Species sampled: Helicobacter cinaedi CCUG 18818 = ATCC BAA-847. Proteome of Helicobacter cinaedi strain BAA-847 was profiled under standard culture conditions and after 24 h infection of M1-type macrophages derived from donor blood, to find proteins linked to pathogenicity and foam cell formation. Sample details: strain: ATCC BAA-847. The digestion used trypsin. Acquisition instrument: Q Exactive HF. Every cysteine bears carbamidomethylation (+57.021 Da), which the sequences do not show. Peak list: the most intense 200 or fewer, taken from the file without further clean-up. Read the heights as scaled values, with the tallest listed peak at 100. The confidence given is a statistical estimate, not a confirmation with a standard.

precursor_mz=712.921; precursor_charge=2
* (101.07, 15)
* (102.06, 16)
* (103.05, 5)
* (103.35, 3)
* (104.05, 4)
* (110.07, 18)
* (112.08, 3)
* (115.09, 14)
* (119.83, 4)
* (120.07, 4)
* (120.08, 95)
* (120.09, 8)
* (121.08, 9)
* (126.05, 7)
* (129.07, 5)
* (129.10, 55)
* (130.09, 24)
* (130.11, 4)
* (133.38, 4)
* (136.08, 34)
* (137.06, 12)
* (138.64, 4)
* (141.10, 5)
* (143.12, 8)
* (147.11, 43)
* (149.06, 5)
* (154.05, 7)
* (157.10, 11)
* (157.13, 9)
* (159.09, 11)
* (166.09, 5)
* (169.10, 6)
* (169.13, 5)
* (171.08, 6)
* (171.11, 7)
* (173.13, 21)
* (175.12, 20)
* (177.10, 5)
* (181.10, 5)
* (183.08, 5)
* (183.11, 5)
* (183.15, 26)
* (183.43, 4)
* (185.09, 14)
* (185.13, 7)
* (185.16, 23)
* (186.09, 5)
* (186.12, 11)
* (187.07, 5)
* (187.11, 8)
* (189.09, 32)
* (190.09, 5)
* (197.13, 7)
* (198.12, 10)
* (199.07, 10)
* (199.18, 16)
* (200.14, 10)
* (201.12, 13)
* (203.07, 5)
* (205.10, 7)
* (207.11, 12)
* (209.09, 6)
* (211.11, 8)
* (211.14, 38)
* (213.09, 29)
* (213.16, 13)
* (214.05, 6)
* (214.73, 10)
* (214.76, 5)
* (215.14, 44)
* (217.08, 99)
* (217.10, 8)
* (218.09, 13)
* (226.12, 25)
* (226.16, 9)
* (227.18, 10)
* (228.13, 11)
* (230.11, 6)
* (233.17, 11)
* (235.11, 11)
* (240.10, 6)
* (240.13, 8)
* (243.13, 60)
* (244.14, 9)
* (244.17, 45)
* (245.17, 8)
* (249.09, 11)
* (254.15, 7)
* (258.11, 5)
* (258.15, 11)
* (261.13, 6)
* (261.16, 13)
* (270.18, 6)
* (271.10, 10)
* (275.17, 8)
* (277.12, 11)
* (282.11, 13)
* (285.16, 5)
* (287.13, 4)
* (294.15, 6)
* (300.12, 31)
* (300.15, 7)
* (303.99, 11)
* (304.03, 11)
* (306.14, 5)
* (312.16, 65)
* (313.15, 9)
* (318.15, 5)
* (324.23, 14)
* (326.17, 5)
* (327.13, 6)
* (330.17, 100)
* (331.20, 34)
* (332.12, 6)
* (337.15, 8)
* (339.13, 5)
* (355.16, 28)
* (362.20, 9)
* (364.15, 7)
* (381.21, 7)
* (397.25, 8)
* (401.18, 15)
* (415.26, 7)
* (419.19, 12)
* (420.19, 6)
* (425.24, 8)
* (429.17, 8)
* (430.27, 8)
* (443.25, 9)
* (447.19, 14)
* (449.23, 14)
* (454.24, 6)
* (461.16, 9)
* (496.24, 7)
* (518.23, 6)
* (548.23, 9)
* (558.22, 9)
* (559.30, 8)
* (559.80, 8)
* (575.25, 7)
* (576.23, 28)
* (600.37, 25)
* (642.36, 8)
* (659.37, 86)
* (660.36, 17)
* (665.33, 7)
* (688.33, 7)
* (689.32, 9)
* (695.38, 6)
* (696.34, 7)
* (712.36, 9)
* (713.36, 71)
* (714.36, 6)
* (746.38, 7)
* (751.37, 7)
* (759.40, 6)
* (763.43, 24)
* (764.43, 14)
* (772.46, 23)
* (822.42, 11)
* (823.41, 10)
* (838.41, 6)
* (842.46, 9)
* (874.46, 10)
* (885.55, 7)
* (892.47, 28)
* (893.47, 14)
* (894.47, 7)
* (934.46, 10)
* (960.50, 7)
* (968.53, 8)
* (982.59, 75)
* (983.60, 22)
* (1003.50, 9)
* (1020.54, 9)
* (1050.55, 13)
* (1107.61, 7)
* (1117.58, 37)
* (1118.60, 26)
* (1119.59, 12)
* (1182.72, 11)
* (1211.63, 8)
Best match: LESLPLLPLSTNK [secure, 99%]
Mods: none
Formula: C65H113N15O20
Calculated mass: 1423.8286 Da
Share of listed intensity explained: 27%
Bonds covered: 10 of 12
Explained peaks: imm E = 102.06; y(1)-H2O = 129.10; y(1)-NH3 = 130.09; y(1)-H2O iso1 = 130.11; y(1) = 147.11; a(2) = 215.14; b(2) = 243.13; b(2) iso1 = 244.14; y(2) = 261.16; b(3)-H2O = 312.16; int. LPL = 324.23; b(3) = 330.17; y(3) = 362.20; a(4) = 415.26; b(4)-H2O = 425.24; b(4) = 443.25; y(4) = 449.23; y(6)-NH3 = 642.36; y(6) = 659.37; y(7) = 772.46; y(8) = 885.55; y(9) = 982.59; y(9) iso1 = 983.60; y(11) = 1182.72